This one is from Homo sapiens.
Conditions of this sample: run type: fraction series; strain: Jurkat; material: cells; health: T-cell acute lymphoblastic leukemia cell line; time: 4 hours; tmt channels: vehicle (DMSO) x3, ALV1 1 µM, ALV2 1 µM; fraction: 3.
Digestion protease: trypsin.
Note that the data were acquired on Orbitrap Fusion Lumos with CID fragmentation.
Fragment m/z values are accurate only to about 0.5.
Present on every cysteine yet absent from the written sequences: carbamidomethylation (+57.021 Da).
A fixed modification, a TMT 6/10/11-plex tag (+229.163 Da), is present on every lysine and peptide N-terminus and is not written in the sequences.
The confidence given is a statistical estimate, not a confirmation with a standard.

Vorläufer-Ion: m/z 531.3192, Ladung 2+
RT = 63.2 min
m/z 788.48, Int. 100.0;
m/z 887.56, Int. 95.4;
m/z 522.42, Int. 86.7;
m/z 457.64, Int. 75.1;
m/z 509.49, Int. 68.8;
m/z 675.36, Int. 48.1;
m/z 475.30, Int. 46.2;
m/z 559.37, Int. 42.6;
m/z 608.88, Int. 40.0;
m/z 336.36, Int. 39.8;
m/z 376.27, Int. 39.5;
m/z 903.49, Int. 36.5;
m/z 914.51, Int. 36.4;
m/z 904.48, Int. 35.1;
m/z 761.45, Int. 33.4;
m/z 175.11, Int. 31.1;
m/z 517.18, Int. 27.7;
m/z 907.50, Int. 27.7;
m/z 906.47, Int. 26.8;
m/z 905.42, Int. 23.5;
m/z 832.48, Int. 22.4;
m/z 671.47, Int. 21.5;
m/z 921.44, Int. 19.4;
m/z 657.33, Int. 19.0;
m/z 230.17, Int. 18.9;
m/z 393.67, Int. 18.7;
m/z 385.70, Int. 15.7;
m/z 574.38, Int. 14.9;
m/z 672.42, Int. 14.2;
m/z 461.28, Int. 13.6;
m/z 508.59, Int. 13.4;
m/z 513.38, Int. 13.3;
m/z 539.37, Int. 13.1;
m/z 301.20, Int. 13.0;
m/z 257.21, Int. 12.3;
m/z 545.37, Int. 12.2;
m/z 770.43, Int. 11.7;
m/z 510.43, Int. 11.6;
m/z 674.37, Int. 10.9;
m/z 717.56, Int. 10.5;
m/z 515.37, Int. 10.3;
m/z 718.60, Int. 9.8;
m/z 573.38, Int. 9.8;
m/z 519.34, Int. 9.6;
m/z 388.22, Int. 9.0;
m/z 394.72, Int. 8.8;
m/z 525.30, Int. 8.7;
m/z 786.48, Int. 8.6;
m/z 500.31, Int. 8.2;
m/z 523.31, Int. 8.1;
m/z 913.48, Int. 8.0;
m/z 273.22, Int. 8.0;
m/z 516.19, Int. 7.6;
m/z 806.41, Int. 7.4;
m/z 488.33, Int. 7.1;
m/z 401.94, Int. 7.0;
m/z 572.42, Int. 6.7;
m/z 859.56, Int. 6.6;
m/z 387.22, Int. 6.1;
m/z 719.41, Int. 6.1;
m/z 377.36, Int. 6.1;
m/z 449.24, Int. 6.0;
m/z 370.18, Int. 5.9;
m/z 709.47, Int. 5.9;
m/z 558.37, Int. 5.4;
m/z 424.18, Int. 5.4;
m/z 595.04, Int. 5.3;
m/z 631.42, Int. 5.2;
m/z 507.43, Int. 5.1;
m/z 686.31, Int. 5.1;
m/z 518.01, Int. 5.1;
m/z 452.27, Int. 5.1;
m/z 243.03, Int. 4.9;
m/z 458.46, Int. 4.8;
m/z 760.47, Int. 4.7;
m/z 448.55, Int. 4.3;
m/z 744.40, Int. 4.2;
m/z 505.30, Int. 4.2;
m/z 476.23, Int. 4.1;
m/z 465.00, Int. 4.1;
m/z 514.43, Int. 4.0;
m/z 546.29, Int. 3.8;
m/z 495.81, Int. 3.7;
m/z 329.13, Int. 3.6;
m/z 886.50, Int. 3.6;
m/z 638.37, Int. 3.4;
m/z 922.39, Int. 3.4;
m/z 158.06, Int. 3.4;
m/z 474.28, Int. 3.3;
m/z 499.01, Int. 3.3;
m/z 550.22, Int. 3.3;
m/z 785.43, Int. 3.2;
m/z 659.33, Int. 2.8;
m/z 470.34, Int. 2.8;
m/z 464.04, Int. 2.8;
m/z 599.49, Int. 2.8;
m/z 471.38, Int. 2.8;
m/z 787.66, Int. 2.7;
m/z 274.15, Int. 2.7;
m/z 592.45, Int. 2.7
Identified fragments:
y1 +R	175.11
y3 +LV	387.22
y4 +T	488.33
y5 +W	674.37
y6 +S	761.45
b1 +A	301.20
b2 +S	388.22
b3 +W	574.38
b4 +T	675.36
b5 +L	788.48
b6 +V	887.56
y2-NH3	257.21
y4-H2O	470.34
y6-NH3	744.40
b4-H2O	657.33
b5-H2O	770.43
a1	273.22
a5	760.47
a6	859.56
parent-H2O++	522.42
Best hit: ASWTLVR (near certain)
Mods: only the fixed ones | Elemental formula: C46[13C]4H81N12[15N]O12 | Calculated monoisotopic mass: 1060.6232 Da | Precursor error: +0.6 ppm | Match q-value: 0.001 | Organism: Homo sapiens | Measured neutral mass: 1060.624 Da | Order not shown by the fragments: none